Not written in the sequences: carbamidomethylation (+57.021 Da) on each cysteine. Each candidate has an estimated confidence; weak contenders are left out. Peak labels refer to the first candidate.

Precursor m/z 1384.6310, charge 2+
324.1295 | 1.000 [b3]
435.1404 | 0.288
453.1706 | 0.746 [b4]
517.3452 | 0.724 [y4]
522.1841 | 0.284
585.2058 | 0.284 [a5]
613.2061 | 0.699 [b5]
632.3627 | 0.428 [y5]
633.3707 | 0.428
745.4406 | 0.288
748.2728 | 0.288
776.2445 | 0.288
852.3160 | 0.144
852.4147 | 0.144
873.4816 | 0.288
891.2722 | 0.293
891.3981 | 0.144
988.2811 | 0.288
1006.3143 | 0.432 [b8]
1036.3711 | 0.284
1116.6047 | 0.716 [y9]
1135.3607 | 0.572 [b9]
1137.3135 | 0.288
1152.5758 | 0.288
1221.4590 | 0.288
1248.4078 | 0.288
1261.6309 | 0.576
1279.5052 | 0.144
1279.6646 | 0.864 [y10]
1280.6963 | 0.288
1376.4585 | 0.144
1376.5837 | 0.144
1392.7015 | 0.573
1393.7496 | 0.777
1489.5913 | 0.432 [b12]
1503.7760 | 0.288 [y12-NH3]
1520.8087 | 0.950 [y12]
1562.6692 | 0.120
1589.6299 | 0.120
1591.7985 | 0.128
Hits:
* DAHECYDDEIQLYNEQIDTLRK - 90%
Modifications: only the fixed ones
Mass error: +2.9 ppm
Intensity explained: 52%
Cleavages seen: 10 of 21
From protein: Filensin (BFSP1, Q06002)
Location: 254-275
Taxon: Bos taurus
Neutral mass: 2767.247 Da

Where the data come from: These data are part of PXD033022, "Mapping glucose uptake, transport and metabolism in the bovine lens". The sample comes from Bos taurus. Proteins were proteolysed with trypsin. Acquired on TripleTOF 5600.